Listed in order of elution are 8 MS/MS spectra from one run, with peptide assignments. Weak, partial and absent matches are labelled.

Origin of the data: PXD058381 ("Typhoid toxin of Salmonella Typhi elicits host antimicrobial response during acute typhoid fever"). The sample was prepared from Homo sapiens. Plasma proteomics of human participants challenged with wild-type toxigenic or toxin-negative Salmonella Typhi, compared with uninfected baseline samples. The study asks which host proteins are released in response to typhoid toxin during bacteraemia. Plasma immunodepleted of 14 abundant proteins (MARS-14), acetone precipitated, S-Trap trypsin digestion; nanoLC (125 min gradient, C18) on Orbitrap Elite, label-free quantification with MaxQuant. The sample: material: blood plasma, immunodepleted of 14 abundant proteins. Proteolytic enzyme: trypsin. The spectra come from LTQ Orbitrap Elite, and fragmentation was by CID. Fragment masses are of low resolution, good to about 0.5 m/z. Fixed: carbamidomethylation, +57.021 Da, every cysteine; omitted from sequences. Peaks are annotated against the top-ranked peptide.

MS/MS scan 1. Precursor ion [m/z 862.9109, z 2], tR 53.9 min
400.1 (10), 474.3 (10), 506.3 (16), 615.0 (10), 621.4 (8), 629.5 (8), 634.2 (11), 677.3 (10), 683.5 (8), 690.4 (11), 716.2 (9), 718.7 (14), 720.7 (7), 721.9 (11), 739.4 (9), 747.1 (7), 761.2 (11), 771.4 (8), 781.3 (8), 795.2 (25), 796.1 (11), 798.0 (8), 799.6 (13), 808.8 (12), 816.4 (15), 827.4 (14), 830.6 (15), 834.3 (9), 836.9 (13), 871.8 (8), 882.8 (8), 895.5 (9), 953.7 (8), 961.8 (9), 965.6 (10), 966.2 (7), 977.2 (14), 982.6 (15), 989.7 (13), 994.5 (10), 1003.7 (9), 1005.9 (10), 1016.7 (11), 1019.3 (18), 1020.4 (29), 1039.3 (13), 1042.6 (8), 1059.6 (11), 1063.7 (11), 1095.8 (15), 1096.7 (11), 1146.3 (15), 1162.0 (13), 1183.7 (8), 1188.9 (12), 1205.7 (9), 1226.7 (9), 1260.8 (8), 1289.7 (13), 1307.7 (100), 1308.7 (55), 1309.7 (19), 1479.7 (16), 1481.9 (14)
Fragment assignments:
781.3,y7
895.5,y8 +N
982.6,y9 +S
1095.8,y10 +L
1307.7,y12 +PD
718.7,y13^2+ +K
830.6,b7
1479.7,b13
965.6,y9-NH3
1289.7,y12-H2O
400.1,b3-H2O
1260.8,b11-NH3
1096.7,y10 isotope
1308.7,y12 isotope
Hits:
1. [+27.9949]-CTKPDLSNGYISDVK [leaning]
2. CT[+27.9949]KPDLSNGYISDVK [doubtful]
Species: Homo sapiens

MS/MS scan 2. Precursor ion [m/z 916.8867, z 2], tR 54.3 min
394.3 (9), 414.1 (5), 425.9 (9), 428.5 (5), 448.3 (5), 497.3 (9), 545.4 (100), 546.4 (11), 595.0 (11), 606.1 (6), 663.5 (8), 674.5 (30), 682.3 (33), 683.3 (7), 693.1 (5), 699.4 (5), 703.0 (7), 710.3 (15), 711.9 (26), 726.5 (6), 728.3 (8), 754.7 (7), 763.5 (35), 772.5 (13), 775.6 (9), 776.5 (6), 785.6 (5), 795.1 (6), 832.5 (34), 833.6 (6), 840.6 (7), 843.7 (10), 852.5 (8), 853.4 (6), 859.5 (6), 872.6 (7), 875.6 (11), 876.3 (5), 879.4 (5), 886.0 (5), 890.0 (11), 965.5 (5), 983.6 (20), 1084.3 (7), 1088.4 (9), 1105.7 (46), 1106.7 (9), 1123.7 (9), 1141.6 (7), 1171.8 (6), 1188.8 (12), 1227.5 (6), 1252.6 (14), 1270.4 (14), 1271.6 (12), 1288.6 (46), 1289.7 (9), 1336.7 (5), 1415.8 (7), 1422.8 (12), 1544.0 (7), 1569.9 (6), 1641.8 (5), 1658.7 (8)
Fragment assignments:
448.3,y3 +ICR
545.4,y4 +P
674.5,y5 +E
775.6,y6 +T
832.5,y7 +G
1105.7,y9 +WS
1415.8,y13
1544.0,y14 +Q
772.5,y14^2+
852.5,y15^2+ +C
728.3,b7
1288.6,b12
1658.7,b15 +PIC
699.4,y13-H2O^2+
763.5,y14-H2O^2+
710.3,b7-H2O
983.6,b9-H2O
1141.6,b11-H2O
1641.8,b15-NH3
546.4,y4 isotope
776.5,y6 isotope
833.6,y7 isotope
1106.7,y9 isotope
1289.7,b12 isotope
Hits:
1. ECQGN[-17.0265]GVWSGTEPICR [tentative]
2. ECQ[-17.0265]GNGVWSGTEPICR [doubtful]

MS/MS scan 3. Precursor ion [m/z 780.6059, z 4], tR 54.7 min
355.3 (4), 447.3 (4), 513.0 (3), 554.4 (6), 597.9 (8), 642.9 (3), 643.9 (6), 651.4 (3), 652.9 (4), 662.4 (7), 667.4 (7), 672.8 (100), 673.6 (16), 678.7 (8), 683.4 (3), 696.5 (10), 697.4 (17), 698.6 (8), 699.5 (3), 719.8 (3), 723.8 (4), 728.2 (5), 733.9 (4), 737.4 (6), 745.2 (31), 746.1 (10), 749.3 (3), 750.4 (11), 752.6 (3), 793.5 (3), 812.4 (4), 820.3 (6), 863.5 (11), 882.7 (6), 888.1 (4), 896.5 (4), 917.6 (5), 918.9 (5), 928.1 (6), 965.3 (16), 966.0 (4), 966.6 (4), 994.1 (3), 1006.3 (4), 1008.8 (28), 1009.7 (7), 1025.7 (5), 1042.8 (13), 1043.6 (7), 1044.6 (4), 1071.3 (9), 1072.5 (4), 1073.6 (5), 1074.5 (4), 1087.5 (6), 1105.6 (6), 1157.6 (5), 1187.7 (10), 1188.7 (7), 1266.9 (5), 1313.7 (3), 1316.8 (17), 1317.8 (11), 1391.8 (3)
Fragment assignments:
662.4,y5
749.3,y6 +S
1071.3,b20^2+
Hits:
1. RSVAVYGQYGGQPCVGNAFETQSCEPTR via the M+1 peak [tentative]

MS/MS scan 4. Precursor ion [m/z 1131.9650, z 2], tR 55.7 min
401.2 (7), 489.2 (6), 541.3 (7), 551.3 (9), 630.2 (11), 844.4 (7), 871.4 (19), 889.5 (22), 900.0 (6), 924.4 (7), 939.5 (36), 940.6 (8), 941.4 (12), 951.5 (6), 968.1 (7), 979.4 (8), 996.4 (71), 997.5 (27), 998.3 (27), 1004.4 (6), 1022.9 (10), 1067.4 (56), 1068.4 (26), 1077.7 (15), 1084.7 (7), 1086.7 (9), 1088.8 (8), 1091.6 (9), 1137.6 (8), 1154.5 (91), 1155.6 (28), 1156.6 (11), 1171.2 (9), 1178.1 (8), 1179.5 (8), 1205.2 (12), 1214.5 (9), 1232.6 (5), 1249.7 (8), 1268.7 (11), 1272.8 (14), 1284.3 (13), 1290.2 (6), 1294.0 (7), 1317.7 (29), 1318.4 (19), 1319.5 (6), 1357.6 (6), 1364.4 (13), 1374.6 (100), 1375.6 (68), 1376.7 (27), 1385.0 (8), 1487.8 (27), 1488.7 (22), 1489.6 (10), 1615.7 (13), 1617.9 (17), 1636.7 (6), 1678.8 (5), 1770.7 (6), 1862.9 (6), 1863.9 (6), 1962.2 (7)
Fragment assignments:
551.3,y5
939.5,y8 +PCM
996.4,y9 +G
1067.4,y10 +A
1154.5,y11 +S
1317.7,y12 +Y
1374.6,y13 +G
1487.8,y14 +L
1615.7,y15 +Q
1862.9,y17 +SC
401.2,b3 +[+27.9949]-KED
889.5,b7
979.4,y9-NH3
1137.6,y11-NH3
1357.6,y13-NH3
630.2,b5-H2O
871.4,b7-H2O
1091.6,b9-H2O
1179.5,b10-NH3
1249.7,b11-H2O
940.6,y8 isotope
997.5,y9 isotope
1068.4,y10 isotope
1155.6,y11 isotope
1375.6,y13 isotope
1488.7,y14 isotope
1863.9,y17 isotope
Hits:
1. [+27.9949]-KEDSCQLGYSAGPCMGMTSR [fairly confident]
Cleavages seen: 10 of 19; Species: Homo sapiens

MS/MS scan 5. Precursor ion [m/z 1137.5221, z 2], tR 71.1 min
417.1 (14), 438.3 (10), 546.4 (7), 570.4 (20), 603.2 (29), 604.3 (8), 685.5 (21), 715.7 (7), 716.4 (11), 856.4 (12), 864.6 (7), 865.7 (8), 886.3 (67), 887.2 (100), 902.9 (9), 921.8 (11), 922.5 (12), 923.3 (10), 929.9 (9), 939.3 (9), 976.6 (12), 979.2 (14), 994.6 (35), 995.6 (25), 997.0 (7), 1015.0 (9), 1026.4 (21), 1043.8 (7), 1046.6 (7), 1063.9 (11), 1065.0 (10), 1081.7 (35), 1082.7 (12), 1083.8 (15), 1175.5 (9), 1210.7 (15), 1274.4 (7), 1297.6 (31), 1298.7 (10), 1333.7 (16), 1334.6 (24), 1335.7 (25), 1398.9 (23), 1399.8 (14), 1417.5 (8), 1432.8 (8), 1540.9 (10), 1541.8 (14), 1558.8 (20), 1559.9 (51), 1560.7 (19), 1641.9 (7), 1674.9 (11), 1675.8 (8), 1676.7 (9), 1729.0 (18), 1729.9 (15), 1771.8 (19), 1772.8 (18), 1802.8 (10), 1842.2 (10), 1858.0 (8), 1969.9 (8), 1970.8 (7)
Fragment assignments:
570.4,y5
685.5,y6 +D
994.6,y9 +PVI
1081.7,y10 +S
1210.7,y11 +E
1297.6,y12 +S
1398.9,y13 +T
1558.8,y14 +C
1729.0,y16 +GI
1858.0,y17 +E
929.9,y17^2+
979.2,y18^2+ +V
417.1,b4
546.4,b5 +E
603.2,b6 +G
716.4,b7 +I
1969.9,b18
1540.9,y14-H2O
1541.8,y14-NH3
1046.6,b10-H2O
1175.5,b11-H2O
976.6,y9-H2O or b18-H2O^2+
604.3,b6 isotope
995.6,y9 isotope
1082.7,y10 isotope
1298.7,y12 isotope
1399.8,y13 isotope
1729.9,y16 isotope
1970.8,b18 isotope
Hits:
1. [+27.9949]-MSAVEGICTSESPVIDHQGTK [leaning]
2. MS[+27.9949]AVEGICTSESPVIDHQGTK [doubtful]
Species: Homo sapiens

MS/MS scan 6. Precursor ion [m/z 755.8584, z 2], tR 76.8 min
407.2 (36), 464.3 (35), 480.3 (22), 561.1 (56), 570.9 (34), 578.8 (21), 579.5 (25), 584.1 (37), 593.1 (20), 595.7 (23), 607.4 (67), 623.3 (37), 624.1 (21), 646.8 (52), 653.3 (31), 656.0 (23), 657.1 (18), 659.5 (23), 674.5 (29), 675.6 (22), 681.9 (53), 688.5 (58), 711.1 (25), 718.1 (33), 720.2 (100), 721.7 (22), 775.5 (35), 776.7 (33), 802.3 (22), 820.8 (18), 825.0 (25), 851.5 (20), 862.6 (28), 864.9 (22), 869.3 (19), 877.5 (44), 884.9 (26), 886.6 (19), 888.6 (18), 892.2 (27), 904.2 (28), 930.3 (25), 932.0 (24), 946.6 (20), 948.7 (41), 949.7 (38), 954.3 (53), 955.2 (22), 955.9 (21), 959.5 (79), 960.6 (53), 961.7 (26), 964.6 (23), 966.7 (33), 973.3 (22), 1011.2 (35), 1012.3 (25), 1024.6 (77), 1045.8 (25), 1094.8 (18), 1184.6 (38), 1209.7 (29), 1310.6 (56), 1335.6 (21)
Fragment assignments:
407.2,y3 +MEK
607.4,y5 +SI
851.5,y7 +ML
966.7,y8 +D
1209.7,y10 +S[+27.9949]Q
1310.6,y11 +T
656.0,y11^2+
Hits:
1. VTTS[+27.9949]QDMLSIMEK [leaning]
2. VTT[+27.9949]SQDMLSIMEK [doubtful]
Species: Homo sapiens

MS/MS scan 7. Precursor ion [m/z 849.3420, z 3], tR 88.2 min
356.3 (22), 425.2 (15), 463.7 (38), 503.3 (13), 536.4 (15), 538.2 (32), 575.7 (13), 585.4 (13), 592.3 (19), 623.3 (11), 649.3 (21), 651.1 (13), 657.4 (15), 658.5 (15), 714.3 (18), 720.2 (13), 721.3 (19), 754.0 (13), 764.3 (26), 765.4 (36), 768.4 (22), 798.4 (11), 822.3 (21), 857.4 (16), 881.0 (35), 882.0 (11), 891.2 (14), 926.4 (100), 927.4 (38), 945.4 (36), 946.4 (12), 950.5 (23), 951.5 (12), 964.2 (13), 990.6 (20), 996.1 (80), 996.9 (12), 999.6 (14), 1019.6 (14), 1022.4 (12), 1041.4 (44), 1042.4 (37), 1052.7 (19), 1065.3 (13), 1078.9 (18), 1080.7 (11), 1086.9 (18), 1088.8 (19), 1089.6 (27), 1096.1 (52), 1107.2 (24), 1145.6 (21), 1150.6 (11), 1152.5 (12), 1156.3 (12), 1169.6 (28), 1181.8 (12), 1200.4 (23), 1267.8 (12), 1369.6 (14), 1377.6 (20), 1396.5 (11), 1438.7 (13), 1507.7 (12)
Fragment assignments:
714.3,y5
926.4,y7 +PD
463.7,y7^2+
1041.4,y8 +D
1169.6,y10 +GA
585.4,y10^2+
1369.6,y12 +AE
765.4,y13^2+ +C
881.0,y15^2+ +AC
945.4,y16^2+ +E
996.1,y17^2+ +T
1052.7,y18^2+ +L
1096.1,y19^2+ +S
1145.6,y20^2+ +V
356.3,b3 +[+27.9949]-EVV
657.4,b6 +SLT
857.4,b8 +EA
1377.6,b12
425.2,b4-H2O
768.4,b7-H2O
999.6,b9-H2O
927.4,y7 isotope
1042.4,y8 isotope
Hits:
1. [+27.9949]-EVVSLTEACCAEGADPDCYDTR [fairly confident]
Cleavages seen: 13 of 21; Species: Homo sapiens

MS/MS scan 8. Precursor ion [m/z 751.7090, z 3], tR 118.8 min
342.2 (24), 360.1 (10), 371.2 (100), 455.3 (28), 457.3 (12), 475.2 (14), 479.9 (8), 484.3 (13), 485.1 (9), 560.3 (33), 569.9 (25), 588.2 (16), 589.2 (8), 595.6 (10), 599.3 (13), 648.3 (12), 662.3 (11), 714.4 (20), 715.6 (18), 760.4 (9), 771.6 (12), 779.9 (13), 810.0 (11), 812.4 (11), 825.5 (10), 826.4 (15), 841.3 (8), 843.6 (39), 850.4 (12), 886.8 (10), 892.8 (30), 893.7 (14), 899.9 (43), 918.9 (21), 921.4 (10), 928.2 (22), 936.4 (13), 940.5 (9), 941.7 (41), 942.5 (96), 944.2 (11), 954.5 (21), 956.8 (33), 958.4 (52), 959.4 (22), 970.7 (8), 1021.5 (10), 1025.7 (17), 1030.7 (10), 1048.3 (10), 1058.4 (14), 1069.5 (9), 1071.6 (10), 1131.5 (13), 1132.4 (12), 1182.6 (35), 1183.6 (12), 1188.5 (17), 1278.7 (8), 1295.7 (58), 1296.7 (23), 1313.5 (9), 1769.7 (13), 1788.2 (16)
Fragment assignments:
371.2,y3 +PVR
484.3,y4 +I
599.3,y5 +D
714.4,y6 +D
958.4,y8 +DE
479.9,y8^2+
1071.6,y9 +I
779.9,y13^2+
843.6,y14^2+ +Q
899.9,y15^2+ +L
956.8,y16^2+ +I
1021.5,y17^2+ +E
342.2,b3 +[+27.9949]-ALE
455.3,b4 +I
825.5,b7 +LQE
954.5,b8 +E
1069.5,b9 +D
1182.6,b10 +L
1295.7,b11 +I
648.3,b11^2+
1769.7,b15
941.7,b16^2+ +I
826.4,y7-NH3
940.5,y8-H2O
936.4,b8-H2O
959.4,y8 isotope
1183.6,b10 isotope
1296.7,b11 isotope
Hits:
1. [+27.9949]-ALEILQEEDLIDEDDIPVR [fairly confident]
Cleavages seen: 14 of 18